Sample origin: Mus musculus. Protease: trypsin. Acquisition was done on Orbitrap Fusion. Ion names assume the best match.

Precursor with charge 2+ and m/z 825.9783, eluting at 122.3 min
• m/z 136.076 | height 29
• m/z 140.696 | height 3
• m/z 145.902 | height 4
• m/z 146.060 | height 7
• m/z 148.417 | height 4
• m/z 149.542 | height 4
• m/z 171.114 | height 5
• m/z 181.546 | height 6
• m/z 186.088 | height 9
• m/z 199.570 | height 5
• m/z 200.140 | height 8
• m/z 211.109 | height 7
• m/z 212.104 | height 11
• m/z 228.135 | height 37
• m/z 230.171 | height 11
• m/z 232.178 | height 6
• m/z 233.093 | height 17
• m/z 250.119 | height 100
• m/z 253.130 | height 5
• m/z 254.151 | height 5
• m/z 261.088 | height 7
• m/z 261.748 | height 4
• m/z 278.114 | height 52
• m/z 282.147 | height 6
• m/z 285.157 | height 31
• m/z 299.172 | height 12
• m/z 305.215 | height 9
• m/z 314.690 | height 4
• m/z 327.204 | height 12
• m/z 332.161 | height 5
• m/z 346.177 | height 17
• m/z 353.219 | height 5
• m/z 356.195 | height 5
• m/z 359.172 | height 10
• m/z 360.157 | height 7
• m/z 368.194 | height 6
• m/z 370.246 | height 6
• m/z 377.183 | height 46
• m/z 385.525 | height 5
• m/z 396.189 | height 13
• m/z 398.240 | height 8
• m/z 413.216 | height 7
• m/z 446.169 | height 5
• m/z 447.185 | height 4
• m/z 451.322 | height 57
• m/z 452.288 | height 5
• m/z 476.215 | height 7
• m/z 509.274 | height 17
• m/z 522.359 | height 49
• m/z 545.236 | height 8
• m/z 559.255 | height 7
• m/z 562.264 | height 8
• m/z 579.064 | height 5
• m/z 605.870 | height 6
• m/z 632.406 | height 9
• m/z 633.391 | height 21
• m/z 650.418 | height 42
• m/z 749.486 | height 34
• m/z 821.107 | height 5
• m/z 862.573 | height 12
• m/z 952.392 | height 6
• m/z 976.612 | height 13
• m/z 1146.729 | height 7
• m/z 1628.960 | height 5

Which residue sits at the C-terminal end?
It is lysine (K).

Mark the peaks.
136.076 (imm(Y)), 171.114 (int. GI), 186.088 (int. QG), 200.140 (int. VQ-CO), 228.135 (int. VQ), 250.119 (a2), 261.088 (b2-NH3), 278.114 (b2), 285.157 (int. VQG), 299.172 (int. QGI), 305.215 (intact tag), 327.204 (int. NLV), 359.172 (b3-H2O), 360.157 (b3-NH3), 377.183 (b3), 398.240 (int. VQGI), 413.216 (int. QGIN), 451.322 (y1), 522.359 (y2), 545.236 (b5-NH3), 562.264 (b5), 632.406 (y3-H2O), 633.391 (y3-NH3), 650.418 (y3), 749.486 (y4), 862.573 (y5), 976.612 (y6), 1146.729 (y8)

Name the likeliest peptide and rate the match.
NYVQGINLVQAK[+304.2071] (prob. 99%)

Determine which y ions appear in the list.
y1, y2, y3, y4, y5, y6 and y8.